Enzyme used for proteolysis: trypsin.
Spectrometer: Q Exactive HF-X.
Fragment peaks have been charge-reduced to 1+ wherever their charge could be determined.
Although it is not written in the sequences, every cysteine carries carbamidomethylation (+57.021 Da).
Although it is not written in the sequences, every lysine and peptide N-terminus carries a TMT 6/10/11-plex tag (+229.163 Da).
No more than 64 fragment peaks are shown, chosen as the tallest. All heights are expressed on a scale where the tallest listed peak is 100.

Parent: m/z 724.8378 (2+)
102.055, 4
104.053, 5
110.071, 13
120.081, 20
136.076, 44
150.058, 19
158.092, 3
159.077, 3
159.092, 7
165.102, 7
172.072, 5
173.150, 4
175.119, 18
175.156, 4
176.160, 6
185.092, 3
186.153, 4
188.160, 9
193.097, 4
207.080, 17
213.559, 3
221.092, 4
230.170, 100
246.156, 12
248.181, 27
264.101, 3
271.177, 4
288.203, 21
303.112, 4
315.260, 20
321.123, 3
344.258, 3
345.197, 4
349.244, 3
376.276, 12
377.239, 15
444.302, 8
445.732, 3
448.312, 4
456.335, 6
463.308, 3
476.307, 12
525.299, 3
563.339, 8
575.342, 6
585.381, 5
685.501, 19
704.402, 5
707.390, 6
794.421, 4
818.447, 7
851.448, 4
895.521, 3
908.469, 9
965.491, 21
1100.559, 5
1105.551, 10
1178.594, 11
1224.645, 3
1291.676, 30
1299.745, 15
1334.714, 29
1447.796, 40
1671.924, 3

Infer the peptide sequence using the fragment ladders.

The precursor's neutral mass is 1447.661 Da, given m/z 724.8378 and charge 2+.

The y series goes from the C-terminus, and its starting value is water plus a proton (19.018):
y1 150.058: +131.040 = M
y2 207.080: +57.022 = G
y3 264.101: +57.021 = G
y4 321.123: +57.022 = G
MH+ - last y ion: 1127.55 = a gap that this step does not resolve

The b ions, taken from the N-terminus, build up from a proton (1.007):
b1 377.239: +376.232 = F with the terminal +229.16
b2 476.307: +99.068 = V
b3 563.339: +87.032 = S
b5 707.390: +144.051 = maybe G + S; order not shown
b6 794.421: +87.031 = S
b7 851.448: +57.027 = G
b8 908.469: +57.021 = G
b9 965.491: +57.022 = G

Across the two ladders, b 965.491 to the complement of y 321.123: 163.06 = Y

These singly charged ions give only part of the sequence: FVS(144.051 Da)SGGGYGGGM.

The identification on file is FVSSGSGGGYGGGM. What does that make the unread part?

SG weighs 144.053, for the gap of 144.051.
Its calculated mass is 1447.660 Da, and the precursor gives 1447.661.

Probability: 99%
Matched peaks:
ion	m/z
imm(M)	104.053
imm(F)	120.081
imm(Y)	136.076
y(1)	150.058
int. GGG	172.072
y(2)	207.080
whole tag	230.170
y(3)	264.101
y(4)-H2O	303.112
y(4)	321.123
a(1)	349.244
b(1)	377.239
a(2)	448.312
b(2)	476.307
b(3)	563.339
b(5)	707.390
b(6)	794.421
b(7)	851.448
b(8)	908.469
b(9)	965.491